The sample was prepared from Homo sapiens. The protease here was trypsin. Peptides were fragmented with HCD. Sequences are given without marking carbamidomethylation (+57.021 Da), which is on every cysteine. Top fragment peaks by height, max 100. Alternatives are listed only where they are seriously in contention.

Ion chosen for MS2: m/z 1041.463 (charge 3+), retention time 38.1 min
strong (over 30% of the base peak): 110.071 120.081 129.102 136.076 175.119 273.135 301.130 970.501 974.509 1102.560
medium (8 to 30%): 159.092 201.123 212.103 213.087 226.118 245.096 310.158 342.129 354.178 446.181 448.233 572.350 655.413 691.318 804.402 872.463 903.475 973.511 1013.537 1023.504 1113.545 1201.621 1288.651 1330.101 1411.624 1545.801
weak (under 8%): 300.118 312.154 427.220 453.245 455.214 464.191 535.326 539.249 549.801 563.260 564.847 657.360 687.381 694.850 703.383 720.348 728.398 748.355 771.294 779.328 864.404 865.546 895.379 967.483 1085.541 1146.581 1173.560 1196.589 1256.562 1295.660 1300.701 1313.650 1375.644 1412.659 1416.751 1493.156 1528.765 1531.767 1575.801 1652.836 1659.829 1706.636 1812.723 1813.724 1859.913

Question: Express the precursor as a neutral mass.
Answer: Neutral mass = 3 × (m/z − 1.00728) = 3121.367 Da.

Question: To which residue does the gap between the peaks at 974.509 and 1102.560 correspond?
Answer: Measured gap 128.051 versus residue mass 128.059: a match to glutamine (Q).

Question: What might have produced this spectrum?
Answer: HYYFCMMTEAEQDKWQAVLQDCIR
Posterior probability: 99%

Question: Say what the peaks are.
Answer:
110.071 → immonium H
120.081 → immonium F
136.076 → immonium Y
159.092 → immonium W
175.119 → y1
273.135 → a2
301.130 → b2
446.181 → b3-H2O
448.233 → y3
464.191 → b3
563.260 → y4
691.318 → y5
771.294 → b5
804.402 → y6
903.475 → y7
974.509 → y8
1085.541 → y9-NH3
1102.560 → y9
1256.562 → y20^2
1288.651 → y10
1330.101 → y21^2
1411.624 → y22^2
1416.751 → y11
1493.156 → y23^2
1531.767 → y12
1659.829 → y13
1706.636 → b13
1859.913 → y15

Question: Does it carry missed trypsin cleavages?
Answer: 1, after K14.